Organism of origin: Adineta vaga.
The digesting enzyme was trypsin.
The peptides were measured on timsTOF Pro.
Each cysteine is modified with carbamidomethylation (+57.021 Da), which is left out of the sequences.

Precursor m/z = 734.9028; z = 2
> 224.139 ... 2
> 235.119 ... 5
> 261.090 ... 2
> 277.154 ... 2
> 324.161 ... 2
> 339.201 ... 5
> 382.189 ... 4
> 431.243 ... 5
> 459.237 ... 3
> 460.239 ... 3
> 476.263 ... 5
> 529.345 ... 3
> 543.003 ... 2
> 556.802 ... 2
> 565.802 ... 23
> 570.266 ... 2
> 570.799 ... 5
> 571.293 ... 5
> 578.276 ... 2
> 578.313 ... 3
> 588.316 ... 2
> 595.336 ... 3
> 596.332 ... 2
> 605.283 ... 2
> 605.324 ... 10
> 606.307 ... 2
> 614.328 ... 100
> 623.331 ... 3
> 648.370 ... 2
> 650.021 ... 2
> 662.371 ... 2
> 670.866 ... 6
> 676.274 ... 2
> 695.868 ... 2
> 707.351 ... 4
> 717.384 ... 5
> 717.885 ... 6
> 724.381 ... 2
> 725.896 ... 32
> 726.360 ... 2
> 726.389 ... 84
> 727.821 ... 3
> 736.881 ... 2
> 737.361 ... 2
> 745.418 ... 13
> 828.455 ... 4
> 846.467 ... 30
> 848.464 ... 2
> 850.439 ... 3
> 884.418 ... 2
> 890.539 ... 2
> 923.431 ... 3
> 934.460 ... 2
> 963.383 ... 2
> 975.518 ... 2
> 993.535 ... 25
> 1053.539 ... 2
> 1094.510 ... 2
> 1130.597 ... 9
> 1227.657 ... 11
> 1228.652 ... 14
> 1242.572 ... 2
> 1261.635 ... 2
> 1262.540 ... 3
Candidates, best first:
#1 QLPHFTSEIIQR 99%
Share of listed intensity explained: 83%; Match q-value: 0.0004; Measured neutral mass: 1467.791 Da; Residues whose order the peaks leave open: S7-E8, I10-R12
What each peak is: 224.139 b2-H2O; 235.119 int(PH); 339.201 b3; 382.189 int(PHF); 459.237 b4-NH3; 476.263 b4; 529.345 y4; 556.802 y9-H2O++; 565.802 y9++; 570.266 int(PHFTS); 595.336 a5; 605.324 b5-H2O; 606.307 b5-NH3; 614.328 y10++; 623.331 b5; 670.866 y11++; 707.351 b6-NH3; 724.381 b6; 725.896 p-H2O++; 726.389 p-NH3++; 745.418 y6; 828.455 y7-H2O; 846.467 y7; 923.431 b8-NH3; 975.518 y8-H2O; 993.535 y8; 1053.539 b9; 1130.597 y9; 1227.657 y10; 1228.652 y10 13C